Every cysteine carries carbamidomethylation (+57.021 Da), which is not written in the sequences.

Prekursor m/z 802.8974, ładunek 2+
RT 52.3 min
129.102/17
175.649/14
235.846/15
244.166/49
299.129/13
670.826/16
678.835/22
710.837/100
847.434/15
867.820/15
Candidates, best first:
- AIPSNM[Oxidation]QGYVFHPK, probability 60%
Peak assignments: 710.837 = y12++, 244.166 = y2, 678.835 = y12-CH4SO++, 129.102 = y1-H2O, 847.434 = y7

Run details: Taxon: Bacillus atrophaeus ATCC 9372. The sample: strain: ATCC 9372; material: spores; extract: SDS-PAGE single band, trypsin digest. Enzyme used for proteolysis: trypsin. Spectra were acquired on Q Exactive HF.